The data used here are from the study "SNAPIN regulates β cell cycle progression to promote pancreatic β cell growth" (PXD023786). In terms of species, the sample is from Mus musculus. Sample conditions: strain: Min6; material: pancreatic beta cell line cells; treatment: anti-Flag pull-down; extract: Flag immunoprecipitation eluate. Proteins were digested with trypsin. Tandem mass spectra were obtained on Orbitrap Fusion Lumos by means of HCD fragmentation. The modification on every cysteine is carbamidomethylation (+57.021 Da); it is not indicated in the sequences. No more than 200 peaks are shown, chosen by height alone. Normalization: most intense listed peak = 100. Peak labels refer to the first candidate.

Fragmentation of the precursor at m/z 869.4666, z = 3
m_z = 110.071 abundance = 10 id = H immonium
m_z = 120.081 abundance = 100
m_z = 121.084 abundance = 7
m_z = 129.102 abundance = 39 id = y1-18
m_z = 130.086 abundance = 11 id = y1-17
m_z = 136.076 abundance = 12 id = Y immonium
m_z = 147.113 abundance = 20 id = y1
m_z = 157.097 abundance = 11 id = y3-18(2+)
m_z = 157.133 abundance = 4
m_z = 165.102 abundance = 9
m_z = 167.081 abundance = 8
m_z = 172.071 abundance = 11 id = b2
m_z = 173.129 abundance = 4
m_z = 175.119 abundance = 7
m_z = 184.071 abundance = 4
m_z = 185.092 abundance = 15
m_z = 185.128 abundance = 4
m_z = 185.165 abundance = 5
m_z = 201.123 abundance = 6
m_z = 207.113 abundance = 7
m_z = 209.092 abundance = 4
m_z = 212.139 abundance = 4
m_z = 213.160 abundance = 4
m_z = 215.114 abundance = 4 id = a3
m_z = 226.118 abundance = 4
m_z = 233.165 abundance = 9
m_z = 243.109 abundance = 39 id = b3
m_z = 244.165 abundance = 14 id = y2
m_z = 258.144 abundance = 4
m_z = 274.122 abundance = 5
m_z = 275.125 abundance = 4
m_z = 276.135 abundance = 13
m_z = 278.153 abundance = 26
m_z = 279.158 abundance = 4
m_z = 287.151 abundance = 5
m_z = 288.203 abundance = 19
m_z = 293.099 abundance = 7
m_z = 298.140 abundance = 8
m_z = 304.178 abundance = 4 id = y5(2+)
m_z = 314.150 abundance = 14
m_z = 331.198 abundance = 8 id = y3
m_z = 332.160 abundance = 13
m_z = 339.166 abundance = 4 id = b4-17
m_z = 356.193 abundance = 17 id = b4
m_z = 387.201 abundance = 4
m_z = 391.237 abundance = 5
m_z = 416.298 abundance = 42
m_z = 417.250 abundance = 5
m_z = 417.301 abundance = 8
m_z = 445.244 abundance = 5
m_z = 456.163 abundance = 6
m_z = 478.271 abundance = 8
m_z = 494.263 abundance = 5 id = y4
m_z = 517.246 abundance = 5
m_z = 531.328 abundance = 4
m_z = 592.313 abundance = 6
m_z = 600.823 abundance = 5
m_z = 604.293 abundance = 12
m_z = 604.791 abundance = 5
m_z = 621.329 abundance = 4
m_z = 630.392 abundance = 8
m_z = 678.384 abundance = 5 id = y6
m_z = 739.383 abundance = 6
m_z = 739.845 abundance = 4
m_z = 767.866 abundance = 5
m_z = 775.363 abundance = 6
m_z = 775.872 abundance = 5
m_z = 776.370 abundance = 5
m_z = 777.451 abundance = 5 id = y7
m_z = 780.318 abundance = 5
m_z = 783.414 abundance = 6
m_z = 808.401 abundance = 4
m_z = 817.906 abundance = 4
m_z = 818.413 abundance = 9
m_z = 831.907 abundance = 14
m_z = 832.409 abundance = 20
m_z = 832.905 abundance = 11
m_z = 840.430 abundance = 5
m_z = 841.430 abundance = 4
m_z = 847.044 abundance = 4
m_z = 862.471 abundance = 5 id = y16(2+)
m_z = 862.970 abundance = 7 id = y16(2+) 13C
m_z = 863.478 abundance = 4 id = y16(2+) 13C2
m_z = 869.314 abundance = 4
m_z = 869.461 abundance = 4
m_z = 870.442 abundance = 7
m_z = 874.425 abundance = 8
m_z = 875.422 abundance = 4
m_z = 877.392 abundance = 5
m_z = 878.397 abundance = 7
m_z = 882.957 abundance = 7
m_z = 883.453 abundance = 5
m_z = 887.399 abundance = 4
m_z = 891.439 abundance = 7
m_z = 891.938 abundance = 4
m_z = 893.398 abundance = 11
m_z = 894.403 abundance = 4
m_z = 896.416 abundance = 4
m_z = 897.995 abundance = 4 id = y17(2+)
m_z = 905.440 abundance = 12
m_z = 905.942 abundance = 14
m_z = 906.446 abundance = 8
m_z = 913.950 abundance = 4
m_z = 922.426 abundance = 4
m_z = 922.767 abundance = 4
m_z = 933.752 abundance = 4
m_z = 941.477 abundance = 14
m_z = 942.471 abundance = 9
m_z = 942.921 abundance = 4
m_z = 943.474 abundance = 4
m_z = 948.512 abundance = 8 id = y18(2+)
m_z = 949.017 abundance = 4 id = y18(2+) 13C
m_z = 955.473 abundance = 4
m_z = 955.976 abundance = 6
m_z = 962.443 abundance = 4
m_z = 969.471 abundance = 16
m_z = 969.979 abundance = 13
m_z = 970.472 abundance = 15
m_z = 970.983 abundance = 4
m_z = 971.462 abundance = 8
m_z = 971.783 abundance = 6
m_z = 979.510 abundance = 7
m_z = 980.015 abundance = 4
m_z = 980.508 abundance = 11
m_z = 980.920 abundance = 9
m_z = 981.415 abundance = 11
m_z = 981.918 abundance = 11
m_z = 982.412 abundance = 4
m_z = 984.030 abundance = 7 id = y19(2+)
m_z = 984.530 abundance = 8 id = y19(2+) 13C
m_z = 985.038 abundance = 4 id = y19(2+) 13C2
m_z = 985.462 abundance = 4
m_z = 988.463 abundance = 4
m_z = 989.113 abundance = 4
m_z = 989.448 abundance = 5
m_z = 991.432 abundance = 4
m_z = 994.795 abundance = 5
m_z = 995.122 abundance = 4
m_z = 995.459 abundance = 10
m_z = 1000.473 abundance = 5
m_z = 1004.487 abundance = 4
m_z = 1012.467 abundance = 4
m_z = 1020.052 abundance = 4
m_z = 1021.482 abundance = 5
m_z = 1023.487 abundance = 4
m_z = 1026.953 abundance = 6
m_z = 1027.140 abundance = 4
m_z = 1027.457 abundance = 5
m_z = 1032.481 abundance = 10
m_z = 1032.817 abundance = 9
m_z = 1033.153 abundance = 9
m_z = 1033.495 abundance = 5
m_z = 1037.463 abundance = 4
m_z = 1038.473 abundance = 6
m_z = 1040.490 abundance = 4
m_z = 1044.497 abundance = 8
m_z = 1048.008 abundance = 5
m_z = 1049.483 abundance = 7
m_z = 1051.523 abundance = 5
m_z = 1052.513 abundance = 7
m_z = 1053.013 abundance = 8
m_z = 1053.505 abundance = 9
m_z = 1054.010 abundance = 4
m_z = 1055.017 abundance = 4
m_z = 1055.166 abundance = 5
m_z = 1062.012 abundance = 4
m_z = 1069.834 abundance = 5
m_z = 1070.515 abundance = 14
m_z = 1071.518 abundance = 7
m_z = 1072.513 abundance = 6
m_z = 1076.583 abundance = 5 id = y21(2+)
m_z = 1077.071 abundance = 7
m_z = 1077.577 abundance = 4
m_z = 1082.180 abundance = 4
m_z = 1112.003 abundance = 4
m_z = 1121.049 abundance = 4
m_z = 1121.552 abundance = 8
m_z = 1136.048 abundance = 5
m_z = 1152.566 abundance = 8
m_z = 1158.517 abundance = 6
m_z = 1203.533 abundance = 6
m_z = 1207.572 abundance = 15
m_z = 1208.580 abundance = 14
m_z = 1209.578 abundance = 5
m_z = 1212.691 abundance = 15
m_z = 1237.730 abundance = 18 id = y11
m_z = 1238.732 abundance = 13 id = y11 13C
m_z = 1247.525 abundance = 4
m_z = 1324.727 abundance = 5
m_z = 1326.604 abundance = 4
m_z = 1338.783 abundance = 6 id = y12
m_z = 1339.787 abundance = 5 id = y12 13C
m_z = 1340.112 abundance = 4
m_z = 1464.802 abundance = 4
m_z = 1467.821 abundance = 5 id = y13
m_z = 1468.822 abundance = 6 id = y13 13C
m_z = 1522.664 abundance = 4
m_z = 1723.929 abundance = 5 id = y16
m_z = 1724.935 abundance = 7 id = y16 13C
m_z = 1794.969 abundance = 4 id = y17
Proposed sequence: NGALVNAATAGAQETPLHLVALYSPK (very strong, 99%)
Mods: none; Error: -3.2 ppm; Backbone bonds with an ion: 18 of 25; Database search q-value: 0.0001; Protein match: Rabankyrin-5 (Ankfy1, Q810B6); Position in protein: 311-336; Organism: Mus musculus